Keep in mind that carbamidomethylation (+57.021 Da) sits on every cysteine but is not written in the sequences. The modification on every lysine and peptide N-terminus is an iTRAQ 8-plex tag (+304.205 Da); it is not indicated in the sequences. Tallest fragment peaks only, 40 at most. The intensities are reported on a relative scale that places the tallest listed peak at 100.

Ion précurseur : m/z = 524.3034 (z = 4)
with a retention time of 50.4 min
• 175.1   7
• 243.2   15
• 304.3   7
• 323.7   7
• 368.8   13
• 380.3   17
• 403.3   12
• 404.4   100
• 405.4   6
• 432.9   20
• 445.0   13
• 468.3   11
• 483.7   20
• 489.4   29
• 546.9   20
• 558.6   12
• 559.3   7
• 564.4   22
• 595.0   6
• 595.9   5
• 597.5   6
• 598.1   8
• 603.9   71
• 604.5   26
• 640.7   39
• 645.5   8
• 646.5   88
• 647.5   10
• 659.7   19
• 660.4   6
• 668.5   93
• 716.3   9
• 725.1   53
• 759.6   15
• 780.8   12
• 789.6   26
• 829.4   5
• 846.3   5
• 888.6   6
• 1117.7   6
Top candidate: VLELENDLQKER (99%)
PTMs: only the fixed ones
Monoisotopic mass: 2093.1942 Da
Error: -4.6 ppm
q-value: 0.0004
Fragment matches: 175.1 y1; 304.3 y2; 323.7 b3++; 368.8 y3++; 380.3 b4++; 403.3 y7+++; 404.4 b1; 405.4 b1 M+1; 432.9 y4++; 445.0 b5++; 483.7 y9+++; 489.4 a2 or y5++; 546.9 y6++; 559.3 b7++; 564.4 y11+++; 595.0 y7-H2O++; 603.9 y7++; 646.5 b3; 647.5 b3 M+1; 659.7 y8-H2O++; 668.5 y8++; 725.1 y9++; 759.6 b4; 780.8 y10-H2O++; 789.6 y10++; 888.6 b5; 1117.7 b7

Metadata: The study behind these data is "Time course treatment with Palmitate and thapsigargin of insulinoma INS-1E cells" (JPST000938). The sample derives from Rattus rattus. Recorded for this sample: material: INS-1E insulinoma cells; strain: INS-1E. Proteolysis: trypsin. Peptides were fragmented with CID and the spectra were recorded on LTQ Orbitrap Velos. Fragment masses are of low resolution, good to about 0.5 m/z.